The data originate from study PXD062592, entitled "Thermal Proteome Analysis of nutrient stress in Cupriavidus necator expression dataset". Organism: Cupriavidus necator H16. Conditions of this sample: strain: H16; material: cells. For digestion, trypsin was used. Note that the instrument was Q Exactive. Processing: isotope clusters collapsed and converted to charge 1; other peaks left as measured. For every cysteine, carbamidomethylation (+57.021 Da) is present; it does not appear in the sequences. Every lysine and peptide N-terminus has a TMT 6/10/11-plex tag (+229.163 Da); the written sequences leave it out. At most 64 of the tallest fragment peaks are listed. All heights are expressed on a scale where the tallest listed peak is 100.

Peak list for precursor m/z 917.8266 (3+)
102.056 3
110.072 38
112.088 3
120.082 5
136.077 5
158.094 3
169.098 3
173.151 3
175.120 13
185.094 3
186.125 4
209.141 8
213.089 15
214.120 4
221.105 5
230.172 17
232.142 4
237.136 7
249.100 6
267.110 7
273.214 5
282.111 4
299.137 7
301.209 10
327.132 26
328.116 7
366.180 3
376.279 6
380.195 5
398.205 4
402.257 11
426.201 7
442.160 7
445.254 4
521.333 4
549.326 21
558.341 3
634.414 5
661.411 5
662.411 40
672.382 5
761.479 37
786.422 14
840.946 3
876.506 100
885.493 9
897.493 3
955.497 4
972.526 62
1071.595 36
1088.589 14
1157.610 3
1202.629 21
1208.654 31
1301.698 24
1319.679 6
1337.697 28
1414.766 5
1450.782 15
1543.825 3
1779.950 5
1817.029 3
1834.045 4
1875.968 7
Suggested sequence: ATFIVDPDNVIQ(+0.98)HVSVNNLNVGR
Confidence in the match: almost certain
Also possible: none close
Chemical formula: C118[13C]4H196N33[15N]O38
Precursor mass error: +0.9 ppm
Share of listed intensity explained: 91%
Cleavages seen: 20 of 22
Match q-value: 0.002
Protein: Alkyl hydroperoxide reductase C (H16_A1460, Q0KBM6)
Protein positions: 131-153
Taxon: Cupriavidus necator
Stretches of unproven order: P7-D8, N20-V21
Fragment matches:
102.056 3 ?
110.072 38 H immonium
112.088 3 R-NH3 immonium
120.082 5 F immonium
136.077 5 ?
158.094 3 y1-NH3+
169.098 3 ?
173.151 3 ?
175.120 13 y1+
185.094 3 int(DP-CO)
186.125 4 int(NV-CO)
209.141 8 int(HV-CO)
213.089 15 int(DP)
214.120 4 int(NV)
221.105 5 ?
230.172 17 intact tag
232.142 4 y2+
237.136 7 int(HV)
249.100 6 ?
267.110 7 int(Q(+0.98)H)
273.214 5 a1+
282.111 4 ?
299.137 7 ?
301.209 10 b1+
327.132 26 int(PDN)
328.116 7 int(DPD)
366.180 3 int(Q(+0.98)HV)
376.279 6 ?
380.195 5 int(IQ(+0.98)H)
398.205 4 ?
402.257 11 b2+
426.201 7 int(PDNV)
442.160 7 int(DPDN)
445.254 4 y4+
521.333 4 a3+
549.326 21 b3+
558.341 3 y5+
634.414 5 a4+
661.411 5 ?
662.411 40 b4+
672.382 5 y6+
761.479 37 b5+
786.422 14 y7+
840.946 3 b13++
876.506 100 b6+
885.493 9 y8+
897.493 3 ?
955.497 4 y9-NH3+
972.526 62 y9+
1071.595 36 y10+
1088.589 14 b8+
1157.610 3 ?
1202.629 21 b9+
1208.654 31 y11+
1301.698 24 b10+
1319.679 6 y12-H2O+
1337.697 28 y12+
1414.766 5 ?
1450.782 15 y13+
1543.825 3 b12+
1779.950 5 b14+
1817.029 3 ?
1834.045 4 ?
1875.968 7 y17+